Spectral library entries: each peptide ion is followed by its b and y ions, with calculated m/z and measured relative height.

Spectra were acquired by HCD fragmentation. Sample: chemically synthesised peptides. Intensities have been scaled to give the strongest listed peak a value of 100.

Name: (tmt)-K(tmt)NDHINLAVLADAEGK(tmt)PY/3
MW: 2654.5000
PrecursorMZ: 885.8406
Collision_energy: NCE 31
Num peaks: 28
182.081 2 y1
279.134 9 y2
408.753 44 b3++
477.282 36 b4++
533.824 30 b5++
587.428 1 b1
590.846 64 b6++
636.392 4 y3
647.388 61 b7++
682.906 100 b8++
693.413 19 y4
732.440 71 b9++
788.982 27 b10++
816.498 11 b3
822.456 38 y5
824.501 10 b11++
882.014 20 b12++
893.493 18 y6
917.533 5 b13++
953.557 4 b4
982.054 4 b14++
1008.520 15 y7
1066.641 2 b5
1079.557 18 y8
1189.194 1 b16++
1192.641 14 y9
1291.710 5 y10
1362.747 4 y11

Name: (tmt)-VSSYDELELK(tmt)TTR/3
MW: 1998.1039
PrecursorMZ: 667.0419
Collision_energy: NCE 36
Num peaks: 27
175.119 7 y1
276.167 1 y2
329.239 5 b1
377.214 1 y3
416.271 2 b2
424.282 6 y5++
488.803 1 y6++
503.303 3 b3
545.345 7 y7++
609.866 14 y8++
666.366 6 b4
667.380 100 y9++
734.472 1 y4
748.912 1 y10++
781.393 14 b5
792.428 2 y11++
811.956 3 b10++
835.944 11 y12++
847.556 2 y5
862.480 1 b11++
910.436 11 b6
913.003 5 b12++
976.599 2 y6
1023.520 2 b7
1089.683 1 y7
1152.562 4 b8
1333.752 1 y9

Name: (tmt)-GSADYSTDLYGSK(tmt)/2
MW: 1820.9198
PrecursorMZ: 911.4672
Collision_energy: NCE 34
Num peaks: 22
287.192 10 b1
374.224 13 b2
376.276 30 y1
445.261 12 b3
463.308 16 y2
520.329 46 y3
560.288 100 b4
683.393 30 y4
723.351 15 b5
796.477 54 y5
810.383 13 b6
1012.551 9 y7
1026.458 63 b8
1099.583 14 y8
1139.542 17 b9
1262.647 35 y9
1302.605 15 b10
1359.627 6 b11
1377.674 6 y10
1446.659 5 b12
1448.711 3 y11
1535.743 4 y12

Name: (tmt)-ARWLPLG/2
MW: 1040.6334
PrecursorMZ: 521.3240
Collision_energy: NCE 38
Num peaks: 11
189.123 16 y2
286.176 98 y3
301.207 4 b1
378.740 55 b4++
399.260 7 y4
427.266 100 b5++
457.308 26 b2
483.808 55 b6++
643.388 11 b3
741.441 3 y6
756.472 26 b4

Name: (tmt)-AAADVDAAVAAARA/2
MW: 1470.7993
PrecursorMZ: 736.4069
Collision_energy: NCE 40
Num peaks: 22
246.156 8 y2
301.207 58 b1
317.193 8 y3
372.244 41 b2
388.230 10 y4
443.282 18 b3
459.267 9 y5
558.308 75 b4
629.373 34 y7
657.377 13 b5
691.883 5 b13++
700.410 100 y8
772.404 63 b6
815.437 12 y9
843.441 34 b7
914.505 83 y10
1013.547 9 b9
1029.532 12 y11
1084.584 6 b10
1100.569 15 y12
1155.621 2 b11
1171.607 18 y13

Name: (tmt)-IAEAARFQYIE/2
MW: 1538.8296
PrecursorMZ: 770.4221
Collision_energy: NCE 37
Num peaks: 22
148.060 6 y1
261.145 10 y2
343.254 43 b1
414.291 20 b2
421.258 22 b6++
494.793 3 b7++
499.259 4 y8++
543.334 40 b3
558.822 34 b8++
614.371 39 b4
640.353 43 b9++
685.408 31 b5
696.896 28 b10++
841.509 4 b6
855.436 7 y6
926.473 9 y7
988.578 8 b7
997.510 51 y8
1116.636 7 b8
1126.553 21 y9
1197.590 100 y10
1279.700 6 b9

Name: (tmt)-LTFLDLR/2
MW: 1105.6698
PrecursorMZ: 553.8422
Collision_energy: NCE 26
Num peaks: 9
175.119 6 y1
288.203 100 y2
343.254 4 b1
444.302 1 b2
591.370 2 b3
704.454 3 b4
764.430 4 y6
819.481 98 b5
932.565 4 b6

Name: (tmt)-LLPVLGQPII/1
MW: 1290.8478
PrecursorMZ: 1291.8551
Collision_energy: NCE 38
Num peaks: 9
245.186 5 y2
342.239 7 y3
343.254 97 b1
456.338 100 b2
553.391 14 b3
652.460 34 b4
765.544 14 b5
822.565 14 b6
950.624 8 b7

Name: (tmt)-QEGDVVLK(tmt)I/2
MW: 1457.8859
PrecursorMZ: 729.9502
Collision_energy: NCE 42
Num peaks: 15
358.229 42 b1
487.271 25 b2
489.360 40 y2
544.293 6 b3
602.444 28 y3
659.320 100 b4
664.403 8 b8++
701.512 14 y4
758.388 45 b5
800.581 13 y5
857.457 37 b6
915.608 2 y6
970.541 15 b7
972.629 7 y7
1101.672 4 y8

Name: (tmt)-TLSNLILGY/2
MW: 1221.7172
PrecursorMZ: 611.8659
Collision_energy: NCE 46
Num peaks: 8
182.081 12 y1
239.103 9 y2
331.218 13 b1
444.302 12 b2
531.334 24 b3
645.377 100 b4
758.461 28 b5
871.545 2 b6

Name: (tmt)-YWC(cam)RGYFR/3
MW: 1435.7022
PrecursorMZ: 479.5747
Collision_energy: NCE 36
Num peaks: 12
175.119 90 y1
322.187 27 y2
349.690 7 y5++
393.234 59 b1
429.706 8 y6++
448.226 19 b4++
476.737 23 b5++
485.251 16 y3
522.745 23 y7++
542.272 100 y4
558.268 42 b6++
579.313 41 b2

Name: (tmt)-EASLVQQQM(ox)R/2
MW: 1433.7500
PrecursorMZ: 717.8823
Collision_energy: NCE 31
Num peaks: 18
175.119 32 y1
322.154 4 y2
359.213 58 b1
430.250 33 b2
450.213 4 y3
517.282 35 b3
578.271 5 y4
630.366 69 b4
706.330 8 y5
729.434 100 b5
805.398 7 y6
857.493 59 b6
918.483 5 y7
985.552 37 b7
1005.515 12 y8
1076.552 17 y9
1113.610 24 b8
1260.646 6 b9